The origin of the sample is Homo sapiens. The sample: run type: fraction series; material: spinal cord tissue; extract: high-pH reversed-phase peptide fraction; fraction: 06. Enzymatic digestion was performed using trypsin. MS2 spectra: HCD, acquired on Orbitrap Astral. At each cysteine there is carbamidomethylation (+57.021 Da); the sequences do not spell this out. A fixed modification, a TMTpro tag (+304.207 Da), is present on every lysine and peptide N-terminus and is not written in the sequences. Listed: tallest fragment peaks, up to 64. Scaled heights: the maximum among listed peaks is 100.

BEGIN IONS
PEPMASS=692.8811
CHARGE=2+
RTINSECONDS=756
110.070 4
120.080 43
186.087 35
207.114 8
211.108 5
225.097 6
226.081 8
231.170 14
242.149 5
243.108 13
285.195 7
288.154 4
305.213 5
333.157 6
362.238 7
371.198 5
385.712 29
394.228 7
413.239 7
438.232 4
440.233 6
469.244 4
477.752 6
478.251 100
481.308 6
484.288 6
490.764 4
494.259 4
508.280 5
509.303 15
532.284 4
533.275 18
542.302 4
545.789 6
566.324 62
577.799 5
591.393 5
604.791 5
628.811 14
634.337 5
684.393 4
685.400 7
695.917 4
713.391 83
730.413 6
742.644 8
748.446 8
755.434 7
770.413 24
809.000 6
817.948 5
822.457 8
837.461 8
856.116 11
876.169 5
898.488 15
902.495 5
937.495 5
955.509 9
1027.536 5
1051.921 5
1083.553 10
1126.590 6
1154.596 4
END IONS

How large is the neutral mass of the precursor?
1383.748 Da. Working: subtract the proton mass 1.00728 from the m/z, then multiply by 2.

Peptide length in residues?
Residue count: 12.

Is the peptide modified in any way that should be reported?
Negative.

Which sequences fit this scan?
{"GFGFGQGAGALV": "99%"}

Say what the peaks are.
| m/z | ion |
|---|---|
| 120.08 | imm. F |
| 186.09 | int(GAG) |
| 231.17 | y2 |
| 242.15 | int(GAL) |
| 243.11 | int(GQG) |
| 305.21 | tag ion |
| 333.16 | int(FGQ) |
| 362.24 | b1 |
| 481.31 | a2 |
| 509.30 | b2 |
| 566.32 | b3 |
| 685.40 | a4 |
| 713.39 | b4 |
| 770.41 | b5 |
| 898.49 | b6 |
| 937.50 | b7-H2O |
| 955.51 | b7 |
| 1083.55 | b9 |
| 1126.59 | a10 |
| 1154.60 | b10 |

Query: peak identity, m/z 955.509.
The identity of the m/z 955.509 peak is b7: the first 7 residues (GFGFGQG), charge 1+.

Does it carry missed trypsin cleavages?
No site was missed.